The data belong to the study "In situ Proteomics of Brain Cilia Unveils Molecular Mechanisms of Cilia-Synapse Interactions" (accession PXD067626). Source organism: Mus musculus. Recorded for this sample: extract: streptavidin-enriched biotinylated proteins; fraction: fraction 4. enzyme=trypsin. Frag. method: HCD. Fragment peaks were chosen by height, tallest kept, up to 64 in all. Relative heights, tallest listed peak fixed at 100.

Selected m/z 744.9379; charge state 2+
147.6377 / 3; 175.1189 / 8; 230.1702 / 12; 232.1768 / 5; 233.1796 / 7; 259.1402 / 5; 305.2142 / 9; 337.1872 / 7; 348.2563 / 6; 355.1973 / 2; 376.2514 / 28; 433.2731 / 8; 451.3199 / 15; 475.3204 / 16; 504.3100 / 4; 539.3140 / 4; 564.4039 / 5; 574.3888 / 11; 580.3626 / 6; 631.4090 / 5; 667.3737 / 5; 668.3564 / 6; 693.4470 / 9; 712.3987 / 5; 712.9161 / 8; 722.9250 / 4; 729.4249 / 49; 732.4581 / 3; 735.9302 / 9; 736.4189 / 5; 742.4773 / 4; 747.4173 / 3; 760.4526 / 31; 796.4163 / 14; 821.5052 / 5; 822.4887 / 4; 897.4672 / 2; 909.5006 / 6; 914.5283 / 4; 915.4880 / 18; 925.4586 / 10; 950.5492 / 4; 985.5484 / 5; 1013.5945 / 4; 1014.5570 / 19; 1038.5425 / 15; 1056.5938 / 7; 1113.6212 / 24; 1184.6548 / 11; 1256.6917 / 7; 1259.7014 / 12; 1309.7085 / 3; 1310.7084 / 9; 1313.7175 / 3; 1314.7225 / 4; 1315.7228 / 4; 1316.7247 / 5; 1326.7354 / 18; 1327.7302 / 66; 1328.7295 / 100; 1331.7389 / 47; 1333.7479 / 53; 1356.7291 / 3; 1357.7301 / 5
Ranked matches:
- (tmtpro)-AVVGEPGVTVTR, probability 0.99
Molecular formula: C59[13C]7H114N16[15N]2O20 | Theoretical neutral mass: 1487.8632 Da | Error: -1.3 ppm | Bond coverage: 8 of 11 | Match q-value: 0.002 | Protein: Transketolase (Tkt, P40142) | Position in protein: 575-586 | Protein's organism: Mus musculus | Specificity: one end was not made by the enzyme | Order not fixed by the main ion series: P6-G7, T9-T11
Peak annotations: y1+ = 175.1189, y2-NH3+ = 259.1402, whole tag = 305.2142, a1+ = 348.2563, int. PGVT = 355.1973, b1+ = 376.2514, b2+ = 475.3204, b3+ = 574.3888, b4+ = 631.4090, y7-NH3+ = 712.3987, y7+ = 729.4249, a5+ = 732.4581, p-H2O++ = 735.9302, p-NH3++ = 736.4189, b5+ = 760.4526, b7+ = 914.5283, y9+ = 915.4880, b8+ = 1013.5945, y10+ = 1014.5570, y11+ = 1113.6212